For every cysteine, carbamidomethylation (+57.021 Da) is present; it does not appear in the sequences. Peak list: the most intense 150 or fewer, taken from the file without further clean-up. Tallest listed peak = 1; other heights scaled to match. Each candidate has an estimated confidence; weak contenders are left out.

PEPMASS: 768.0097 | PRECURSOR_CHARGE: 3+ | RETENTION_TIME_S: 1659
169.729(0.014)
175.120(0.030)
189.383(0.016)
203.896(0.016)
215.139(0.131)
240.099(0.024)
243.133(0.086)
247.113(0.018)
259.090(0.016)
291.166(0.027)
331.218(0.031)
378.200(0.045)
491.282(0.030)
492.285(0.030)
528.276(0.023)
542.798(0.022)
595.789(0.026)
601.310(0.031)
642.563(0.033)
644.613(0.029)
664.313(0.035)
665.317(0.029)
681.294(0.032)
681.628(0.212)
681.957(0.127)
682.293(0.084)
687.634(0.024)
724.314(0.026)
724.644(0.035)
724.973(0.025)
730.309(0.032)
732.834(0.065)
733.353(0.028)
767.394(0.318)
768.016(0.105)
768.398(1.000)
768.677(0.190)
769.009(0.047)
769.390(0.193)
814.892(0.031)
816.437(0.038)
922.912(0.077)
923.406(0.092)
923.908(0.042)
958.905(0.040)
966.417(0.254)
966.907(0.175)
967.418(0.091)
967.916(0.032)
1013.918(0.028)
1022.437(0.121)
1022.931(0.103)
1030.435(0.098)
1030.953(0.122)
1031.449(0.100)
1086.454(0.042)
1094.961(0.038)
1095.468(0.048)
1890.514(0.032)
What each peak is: 175.12 y1, 215.14 a2, 243.13 b2, 331.22 y2, 595.79 y9^2, 644.61 y15^3, 664.31 y10^2, 724.31 y11-NH3^2, 730.31 y17^3, 732.83 y11^2, 816.44 y6, 922.91 y14^2, 923.41 y14^2+i, 923.91 y14^2+2i, 966.42 y15^2, 1030.44 y16^2, 1086.45 y17-NH3^2, 1094.96 y17^2, 1095.47 y17^2+i
Peptide: LEQSGCYHHCVDENIERR - very strong
PTMs: only the fixed ones | Calculated mass: 2301.0015 Da | From protein: Protein naked cuticle homolog 1 (NKD1, Q969G9) | Residues whose order the peaks leave open: G5-Y7, C10-D12, E13-E16

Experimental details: The sample was prepared from Homo sapiens. Recorded for this sample: strain: U2OS; treatment: hydroxyurea; time: 24 h; extract: His10-SUMO-2 conjugate purification (denaturing). Digestion enzyme: trypsin. Fragmentation type: HCD.